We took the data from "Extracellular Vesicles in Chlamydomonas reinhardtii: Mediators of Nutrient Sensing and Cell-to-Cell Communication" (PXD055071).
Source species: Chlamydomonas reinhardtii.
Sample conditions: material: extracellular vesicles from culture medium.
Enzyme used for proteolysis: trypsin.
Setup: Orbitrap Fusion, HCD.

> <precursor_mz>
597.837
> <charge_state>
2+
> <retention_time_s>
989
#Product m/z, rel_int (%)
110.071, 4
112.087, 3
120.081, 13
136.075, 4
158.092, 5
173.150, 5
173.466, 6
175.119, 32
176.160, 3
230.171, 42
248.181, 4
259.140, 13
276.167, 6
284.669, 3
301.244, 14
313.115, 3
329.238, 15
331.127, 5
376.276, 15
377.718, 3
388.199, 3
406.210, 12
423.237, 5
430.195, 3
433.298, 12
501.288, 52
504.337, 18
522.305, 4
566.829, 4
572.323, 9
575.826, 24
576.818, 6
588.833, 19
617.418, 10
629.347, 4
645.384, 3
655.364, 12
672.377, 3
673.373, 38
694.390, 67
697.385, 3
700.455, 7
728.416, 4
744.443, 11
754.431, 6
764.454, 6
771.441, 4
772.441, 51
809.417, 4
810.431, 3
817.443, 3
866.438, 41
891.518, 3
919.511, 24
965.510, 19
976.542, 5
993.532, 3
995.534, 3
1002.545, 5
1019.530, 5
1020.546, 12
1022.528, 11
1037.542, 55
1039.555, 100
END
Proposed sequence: (tmt)-VGDATVFTR
Match confidence: very high
Calculated monoisotopic mass: 1193.6607 Da | Bonds covered: 8 of 8 | From protein: Uncharacterized protein (CHLRE_10g428664v5, A0A2K3D9P4) | Position in protein: 343-351 | Protein's organism: Chlamydomonas reinhardtii | Observed mass: 1193.659 Da
Matched peaks:
imm. R-17	112.087
imm. F	120.081
y1-17	158.092
y1	175.119
intact tag	230.171
y2-17	259.140
y2	276.167
a1	301.244
b1	329.238
y3-17	406.210
y3	423.237
b3	501.288
y4	522.305
b4	572.323
p-18^2+	588.833
b5-18	655.364
b5	673.373
y6	694.390
a6	744.443
b6-18	754.431
b6	772.441
y7	809.417
y8	866.438
a7	891.518
b7	919.511
b8-18	1002.545